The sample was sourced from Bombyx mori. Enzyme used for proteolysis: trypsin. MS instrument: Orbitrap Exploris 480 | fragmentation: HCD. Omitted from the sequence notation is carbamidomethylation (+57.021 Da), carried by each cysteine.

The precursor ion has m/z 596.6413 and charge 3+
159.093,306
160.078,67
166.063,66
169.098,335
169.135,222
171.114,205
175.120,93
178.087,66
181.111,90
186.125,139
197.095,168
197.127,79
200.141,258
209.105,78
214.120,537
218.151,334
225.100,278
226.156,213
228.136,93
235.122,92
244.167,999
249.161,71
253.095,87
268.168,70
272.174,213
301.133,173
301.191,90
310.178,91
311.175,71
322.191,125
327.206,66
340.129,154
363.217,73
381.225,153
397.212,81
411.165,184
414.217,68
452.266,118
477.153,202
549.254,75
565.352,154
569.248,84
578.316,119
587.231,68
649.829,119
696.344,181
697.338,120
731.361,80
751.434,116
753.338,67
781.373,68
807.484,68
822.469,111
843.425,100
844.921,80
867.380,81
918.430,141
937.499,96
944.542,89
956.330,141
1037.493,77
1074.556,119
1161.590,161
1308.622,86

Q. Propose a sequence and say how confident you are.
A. {"VNLYHSHDAWLAHPK": 0.99}

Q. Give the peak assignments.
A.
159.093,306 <W immonium>
160.078,67 <?>
166.063,66 <?>
169.098,335 <?>
169.135,222 <?>
171.114,205 <?>
175.120,93 <?>
178.087,66 <?>
181.111,90 <int. AH-CO>
186.125,139 <a2>
197.095,168 <b2-NH3>
197.127,79 <?>
200.141,258 <int. NL-CO>
209.105,78 <int. AH>
214.120,537 <b2>
218.151,334 <?>
225.100,278 <int. HS>
226.156,213 <y2-H2O>
228.136,93 <int. NL>
235.122,92 <int. HP>
244.167,999 <y2>
249.161,71 <?>
253.095,87 <int. HD>
268.168,70 <?>
272.174,213 <?>
301.133,173 <int. YH>
301.191,90 <?>
310.178,91 <b3-NH3>
311.175,71 <?>
322.191,125 <int. LAH>
327.206,66 <b3>
340.129,154 <int. SHD>
363.217,73 <y3-H2O>
381.225,153 <y3>
397.212,81 <?>
411.165,184 <int. SHDA>
414.217,68 <int. LYH>
452.266,118 <y4>
477.153,202 <?>
549.254,75 <?>
565.352,154 <y5>
569.248,84 <?>
578.316,119 <?>
587.231,68 <?>
649.829,119 <y11 2+>
696.344,181 <b6-H2O>
697.338,120 <b6-NH3>
731.361,80 <y12 2+>
751.434,116 <y6>
753.338,67 <?>
781.373,68 <?>
807.484,68 <?>
822.469,111 <y7>
843.425,100 <?>
844.921,80 <y14 2+>
867.380,81 <?>
918.430,141 <?>
937.499,96 <y8>
944.542,89 <?>
956.330,141 <?>
1037.493,77 <b9>
1074.556,119 <y9>
1161.590,161 <y10>
1308.622,86 <?>

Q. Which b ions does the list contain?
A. b2, b3 and b9.

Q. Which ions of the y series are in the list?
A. y2, y3, y4, y5, y6, y7, y8, y9, y10, y11, y12 and y14.

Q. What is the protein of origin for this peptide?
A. Egg-specific protein (693022, Q17219), residues 494 to 508.

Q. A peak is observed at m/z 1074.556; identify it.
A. Identity of m/z 1074.556: y9 - the last 9 residues (HDAWLAHPK), charge 1+.